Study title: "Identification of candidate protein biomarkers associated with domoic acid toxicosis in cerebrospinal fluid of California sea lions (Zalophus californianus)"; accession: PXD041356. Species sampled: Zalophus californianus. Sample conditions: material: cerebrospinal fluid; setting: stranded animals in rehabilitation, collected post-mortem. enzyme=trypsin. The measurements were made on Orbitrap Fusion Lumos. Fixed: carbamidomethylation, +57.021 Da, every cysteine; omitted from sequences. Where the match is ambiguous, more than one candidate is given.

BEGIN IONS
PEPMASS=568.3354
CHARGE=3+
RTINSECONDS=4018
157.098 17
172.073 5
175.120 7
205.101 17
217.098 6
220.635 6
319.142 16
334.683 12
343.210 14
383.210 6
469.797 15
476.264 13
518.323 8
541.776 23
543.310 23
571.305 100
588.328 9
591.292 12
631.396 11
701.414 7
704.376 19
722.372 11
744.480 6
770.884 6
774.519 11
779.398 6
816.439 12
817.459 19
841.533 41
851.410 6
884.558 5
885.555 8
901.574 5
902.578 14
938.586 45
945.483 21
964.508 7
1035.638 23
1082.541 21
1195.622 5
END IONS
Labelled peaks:
y1 +R	175.120
y5	631.396
y6 +L	744.480
y7 +P	841.533
y8 +P	938.586
y8^2	469.797
y9 +P	1035.638
y9^2	518.323
b3 +RSV	343.210
b4^2 +P	220.635
b5 +M	571.305
b6^2 +P	334.683
b7^2 +P	383.210
a5	543.310
Proposed sequence: RSVPMPPPPLFVLPR
ID confidence: 0.99
Mods: none
Mass error: +5.3 ppm
Explained intensity: 51%
Bonds covered: 9 of 14
Measured neutral mass: 1701.984 Da
Peptide ends: one end was not made by the enzyme